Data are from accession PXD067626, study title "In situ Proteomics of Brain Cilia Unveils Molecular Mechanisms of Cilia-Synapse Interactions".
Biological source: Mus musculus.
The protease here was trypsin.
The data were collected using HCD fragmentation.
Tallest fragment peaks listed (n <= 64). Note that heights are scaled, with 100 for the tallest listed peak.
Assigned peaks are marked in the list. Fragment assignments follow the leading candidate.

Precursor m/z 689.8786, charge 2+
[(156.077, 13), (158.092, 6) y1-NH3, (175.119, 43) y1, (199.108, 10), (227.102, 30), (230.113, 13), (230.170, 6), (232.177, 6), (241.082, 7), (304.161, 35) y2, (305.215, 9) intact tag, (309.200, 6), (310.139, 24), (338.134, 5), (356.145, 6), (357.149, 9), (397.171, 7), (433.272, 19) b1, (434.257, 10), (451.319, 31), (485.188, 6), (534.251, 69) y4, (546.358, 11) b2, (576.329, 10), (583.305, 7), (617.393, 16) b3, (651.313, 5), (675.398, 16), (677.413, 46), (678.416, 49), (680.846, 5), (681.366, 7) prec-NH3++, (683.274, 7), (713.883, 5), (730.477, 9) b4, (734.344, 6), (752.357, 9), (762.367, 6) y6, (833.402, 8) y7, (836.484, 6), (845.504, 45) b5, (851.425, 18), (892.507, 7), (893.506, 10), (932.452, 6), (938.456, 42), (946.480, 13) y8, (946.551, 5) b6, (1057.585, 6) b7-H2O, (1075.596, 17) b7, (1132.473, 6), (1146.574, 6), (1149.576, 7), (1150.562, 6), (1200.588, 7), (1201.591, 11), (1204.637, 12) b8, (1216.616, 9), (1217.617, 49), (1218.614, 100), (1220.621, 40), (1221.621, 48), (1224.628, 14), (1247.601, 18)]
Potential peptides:
1. (+304.21)-QLAIDTEER 99%
Mods: a TMTpro tag on the N-terminus | Calculated monoisotopic mass: 1377.7424 Da | Intensity explained: 31% | From protein: Eukaryotic translation initiation factor 4 gamma 1 (Eif4g1, Q6NZJ6) | Position in protein: 789-797 | Protein's organism: Mus musculus | Termini: one end was not made by the enzyme | Stretches of unproven order: none